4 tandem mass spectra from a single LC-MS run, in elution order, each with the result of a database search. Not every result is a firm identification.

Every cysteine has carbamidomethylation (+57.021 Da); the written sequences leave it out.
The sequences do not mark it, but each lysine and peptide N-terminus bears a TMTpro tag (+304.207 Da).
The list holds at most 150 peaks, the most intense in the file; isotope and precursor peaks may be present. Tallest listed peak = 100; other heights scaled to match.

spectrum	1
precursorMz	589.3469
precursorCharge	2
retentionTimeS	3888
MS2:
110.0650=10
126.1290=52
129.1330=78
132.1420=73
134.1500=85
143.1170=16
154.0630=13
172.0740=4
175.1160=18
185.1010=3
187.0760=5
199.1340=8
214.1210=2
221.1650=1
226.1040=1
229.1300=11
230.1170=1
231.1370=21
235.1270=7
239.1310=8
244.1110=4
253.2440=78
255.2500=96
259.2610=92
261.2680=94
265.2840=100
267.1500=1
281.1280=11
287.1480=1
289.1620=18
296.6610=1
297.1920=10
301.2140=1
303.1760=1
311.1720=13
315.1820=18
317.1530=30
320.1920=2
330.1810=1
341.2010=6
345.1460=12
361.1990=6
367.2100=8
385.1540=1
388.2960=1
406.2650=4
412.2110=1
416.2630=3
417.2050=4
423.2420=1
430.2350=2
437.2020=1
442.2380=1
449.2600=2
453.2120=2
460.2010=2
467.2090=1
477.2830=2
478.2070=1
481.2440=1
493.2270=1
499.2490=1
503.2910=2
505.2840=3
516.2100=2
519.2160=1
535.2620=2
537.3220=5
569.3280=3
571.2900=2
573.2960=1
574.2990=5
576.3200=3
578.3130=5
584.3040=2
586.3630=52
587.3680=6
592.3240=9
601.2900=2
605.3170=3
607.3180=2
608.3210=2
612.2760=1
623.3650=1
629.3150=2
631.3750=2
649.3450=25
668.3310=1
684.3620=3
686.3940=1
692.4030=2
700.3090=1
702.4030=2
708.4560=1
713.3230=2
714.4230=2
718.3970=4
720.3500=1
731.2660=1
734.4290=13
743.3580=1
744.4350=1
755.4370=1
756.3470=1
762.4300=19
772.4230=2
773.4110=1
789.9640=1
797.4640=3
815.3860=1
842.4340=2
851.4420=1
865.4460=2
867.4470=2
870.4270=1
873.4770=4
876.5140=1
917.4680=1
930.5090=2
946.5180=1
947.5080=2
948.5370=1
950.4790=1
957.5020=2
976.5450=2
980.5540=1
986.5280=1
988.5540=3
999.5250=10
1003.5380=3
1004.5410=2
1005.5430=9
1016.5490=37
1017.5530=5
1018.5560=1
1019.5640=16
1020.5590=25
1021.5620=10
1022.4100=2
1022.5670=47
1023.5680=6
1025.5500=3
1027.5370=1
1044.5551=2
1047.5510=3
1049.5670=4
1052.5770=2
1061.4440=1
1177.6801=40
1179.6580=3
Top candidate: TADGLIQR
Certainty: doubtful
Assigned peaks:
175.1160 y1
303.1760 y2
416.2630 y3
586.3630 y5
772.4230 y7
406.2650 b1
592.3240 b3
649.3450 b4
762.4300 b5
569.3280 y5-NH3
684.3620 y6-NH3
986.5280 b7-NH3
734.4290 a5
1177.6801 p
126.1290 reporter
129.1330 reporter
132.1420 reporter
134.1500 reporter
587.3680 y5 isotope

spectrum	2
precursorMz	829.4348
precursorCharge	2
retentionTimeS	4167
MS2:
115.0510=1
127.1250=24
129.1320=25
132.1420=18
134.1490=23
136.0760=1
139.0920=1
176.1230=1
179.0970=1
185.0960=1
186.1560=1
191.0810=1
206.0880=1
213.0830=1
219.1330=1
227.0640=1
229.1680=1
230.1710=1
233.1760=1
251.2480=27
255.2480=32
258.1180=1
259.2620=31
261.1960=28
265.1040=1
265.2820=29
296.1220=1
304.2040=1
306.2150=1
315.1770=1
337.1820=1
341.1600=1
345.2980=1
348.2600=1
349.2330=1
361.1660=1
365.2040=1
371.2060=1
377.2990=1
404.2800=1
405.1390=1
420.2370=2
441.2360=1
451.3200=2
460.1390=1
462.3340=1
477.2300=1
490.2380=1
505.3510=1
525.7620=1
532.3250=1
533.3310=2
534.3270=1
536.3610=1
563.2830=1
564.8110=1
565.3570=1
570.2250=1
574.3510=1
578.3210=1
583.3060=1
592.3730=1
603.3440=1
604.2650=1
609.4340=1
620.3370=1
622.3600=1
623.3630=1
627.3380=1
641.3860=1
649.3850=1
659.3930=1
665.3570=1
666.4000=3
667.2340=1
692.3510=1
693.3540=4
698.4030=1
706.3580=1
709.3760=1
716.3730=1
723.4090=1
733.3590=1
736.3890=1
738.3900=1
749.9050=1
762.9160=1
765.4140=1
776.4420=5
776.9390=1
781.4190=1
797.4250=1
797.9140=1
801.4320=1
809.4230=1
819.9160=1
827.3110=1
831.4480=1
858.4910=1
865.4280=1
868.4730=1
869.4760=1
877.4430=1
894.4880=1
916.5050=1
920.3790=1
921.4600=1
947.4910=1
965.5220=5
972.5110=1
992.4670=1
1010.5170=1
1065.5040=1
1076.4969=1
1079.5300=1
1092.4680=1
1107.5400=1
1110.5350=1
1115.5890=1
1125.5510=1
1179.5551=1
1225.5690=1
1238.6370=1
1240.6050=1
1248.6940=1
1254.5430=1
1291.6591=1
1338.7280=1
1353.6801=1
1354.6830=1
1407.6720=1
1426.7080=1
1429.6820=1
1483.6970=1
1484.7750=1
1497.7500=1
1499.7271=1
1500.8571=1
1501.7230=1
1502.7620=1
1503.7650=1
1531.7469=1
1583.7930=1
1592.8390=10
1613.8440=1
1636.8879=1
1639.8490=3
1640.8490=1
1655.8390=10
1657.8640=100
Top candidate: DLCPSDTNK
Certainty: fairly confident
Cleavages seen: 8 of 8
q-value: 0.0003
Peptide ends: one end was not made by the enzyme
Assigned peaks:
451.3200 y1
565.3570 y2
666.4000 y3
868.4730 y5
965.5220 y6
1125.5510 y7
563.2830 y7^2
1238.6370 y8
420.2370 b1
533.3310 b2
693.3540 b3
877.4430 b5
992.4670 b6
649.3850 y3-NH3
947.4910 y6-H2O
1107.5400 y7-H2O
665.3570 a3
1657.8640 p
127.1250 reporter
129.1320 reporter
132.1420 reporter
134.1490 reporter
869.4760 y5 isotope

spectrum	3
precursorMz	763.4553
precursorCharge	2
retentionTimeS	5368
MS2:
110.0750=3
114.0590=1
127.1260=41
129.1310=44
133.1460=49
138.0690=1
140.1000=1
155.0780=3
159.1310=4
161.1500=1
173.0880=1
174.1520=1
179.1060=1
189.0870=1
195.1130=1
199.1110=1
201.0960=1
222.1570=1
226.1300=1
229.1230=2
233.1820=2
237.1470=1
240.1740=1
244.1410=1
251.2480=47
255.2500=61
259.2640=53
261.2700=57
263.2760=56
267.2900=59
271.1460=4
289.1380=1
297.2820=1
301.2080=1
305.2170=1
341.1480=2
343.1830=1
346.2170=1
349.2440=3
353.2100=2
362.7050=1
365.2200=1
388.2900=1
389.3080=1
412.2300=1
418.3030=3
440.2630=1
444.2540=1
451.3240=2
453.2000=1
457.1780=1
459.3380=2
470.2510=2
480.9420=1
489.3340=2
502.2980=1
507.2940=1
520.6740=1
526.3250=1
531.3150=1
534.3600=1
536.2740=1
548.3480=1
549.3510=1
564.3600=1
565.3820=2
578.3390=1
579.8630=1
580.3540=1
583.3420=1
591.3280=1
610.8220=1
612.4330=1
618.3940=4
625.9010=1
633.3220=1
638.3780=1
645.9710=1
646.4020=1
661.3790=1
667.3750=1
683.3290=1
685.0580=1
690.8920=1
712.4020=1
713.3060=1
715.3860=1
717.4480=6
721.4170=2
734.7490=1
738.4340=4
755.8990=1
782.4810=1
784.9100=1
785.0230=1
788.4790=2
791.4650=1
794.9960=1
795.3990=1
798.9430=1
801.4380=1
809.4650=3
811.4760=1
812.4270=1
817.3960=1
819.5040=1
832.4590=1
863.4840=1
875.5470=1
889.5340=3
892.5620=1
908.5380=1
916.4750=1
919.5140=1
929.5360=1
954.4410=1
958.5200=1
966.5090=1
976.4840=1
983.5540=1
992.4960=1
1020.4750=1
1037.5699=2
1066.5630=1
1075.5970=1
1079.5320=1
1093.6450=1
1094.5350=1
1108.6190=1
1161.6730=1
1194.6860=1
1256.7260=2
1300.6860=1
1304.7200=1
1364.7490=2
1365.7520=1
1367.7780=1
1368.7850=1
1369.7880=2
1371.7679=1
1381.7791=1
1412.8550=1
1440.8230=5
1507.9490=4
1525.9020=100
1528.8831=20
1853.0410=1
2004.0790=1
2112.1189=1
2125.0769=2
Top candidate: LAEVATGEK
Certainty: fairly confident
Cleavages seen: 8 of 8
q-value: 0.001
Peptide ends: one end was not made by the enzyme
Assigned peaks:
451.3240 y1
580.3540 y2
738.4340 y4
809.4650 y5
908.5380 y6
1037.5699 y7
1108.6190 y8
418.3030 b1
489.3340 b2
717.4480 b4
788.4790 b5
889.5340 b6
1075.5970 b8
721.4170 y4-NH3
791.4650 y5-H2O
1525.9020 p
305.2170 cleaved tag
127.1260 reporter
129.1310 reporter
133.1460 reporter

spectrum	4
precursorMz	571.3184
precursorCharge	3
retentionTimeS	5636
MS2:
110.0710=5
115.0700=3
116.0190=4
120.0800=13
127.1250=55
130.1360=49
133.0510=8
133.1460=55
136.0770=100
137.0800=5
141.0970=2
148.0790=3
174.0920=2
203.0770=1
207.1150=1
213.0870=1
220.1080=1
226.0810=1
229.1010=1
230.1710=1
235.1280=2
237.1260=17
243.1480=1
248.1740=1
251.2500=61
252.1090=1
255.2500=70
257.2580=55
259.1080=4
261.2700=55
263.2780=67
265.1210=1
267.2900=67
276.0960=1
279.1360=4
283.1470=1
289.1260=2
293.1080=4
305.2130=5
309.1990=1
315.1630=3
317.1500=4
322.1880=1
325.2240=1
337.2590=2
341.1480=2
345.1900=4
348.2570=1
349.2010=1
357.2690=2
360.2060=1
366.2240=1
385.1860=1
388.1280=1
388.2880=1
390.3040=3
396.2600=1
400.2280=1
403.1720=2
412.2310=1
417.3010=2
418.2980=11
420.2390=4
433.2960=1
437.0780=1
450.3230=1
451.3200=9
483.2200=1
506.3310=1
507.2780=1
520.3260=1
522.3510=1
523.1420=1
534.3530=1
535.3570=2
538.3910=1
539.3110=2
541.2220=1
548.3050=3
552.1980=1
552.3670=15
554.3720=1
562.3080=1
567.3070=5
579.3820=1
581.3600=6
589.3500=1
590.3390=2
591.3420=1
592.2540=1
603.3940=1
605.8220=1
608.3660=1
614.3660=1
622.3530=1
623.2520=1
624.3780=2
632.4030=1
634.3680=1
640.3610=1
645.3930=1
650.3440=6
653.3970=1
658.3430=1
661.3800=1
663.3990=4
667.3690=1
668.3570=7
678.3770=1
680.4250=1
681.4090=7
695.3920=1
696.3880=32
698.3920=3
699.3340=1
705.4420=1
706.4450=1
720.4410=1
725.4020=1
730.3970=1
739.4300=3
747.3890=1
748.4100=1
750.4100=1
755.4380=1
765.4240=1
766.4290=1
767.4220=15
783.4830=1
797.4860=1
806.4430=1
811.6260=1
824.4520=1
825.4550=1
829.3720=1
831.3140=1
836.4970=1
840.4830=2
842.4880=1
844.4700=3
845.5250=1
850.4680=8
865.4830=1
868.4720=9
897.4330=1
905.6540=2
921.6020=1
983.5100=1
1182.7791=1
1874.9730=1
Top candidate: LYDATYETK
Certainty: confident
Cleavages seen: 8 of 8
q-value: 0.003
Peptide ends: one end was not made by the enzyme
Assigned peaks:
451.3200 y1
552.3670 y2
681.4090 y3
844.4700 y4
418.2980 b1
581.3600 b2
696.3880 b3
767.4220 b4
868.4720 b5
534.3530 y2-H2O
663.3990 y3-H2O
678.3770 b3-H2O
850.4680 b5-H2O
390.3040 a1
739.4300 a4
840.4830 a5
136.0770 imm(Y)
305.2130 cleaved tag
127.1250 reporter
130.1360 reporter
133.1460 reporter
137.0800 imm(Y) isotope

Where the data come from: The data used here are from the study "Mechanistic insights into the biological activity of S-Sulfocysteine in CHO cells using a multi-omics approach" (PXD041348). Organism(s): Cricetulus griseus. The study examines how S-sulfocysteine, a cysteine derivative used in feeds, is taken up and metabolized by antibody-producing CHO-K1 GS cells during a fed-batch process. Cells fed cysteine or S-sulfocysteine were sampled over culture days for metabolomics and TMT-based proteomics. These runs are high-pH fractions of one TMT-multiplexed day-10 proteome sample. Protease for the digest: trypsin. Data acquired on timsTOF Pro.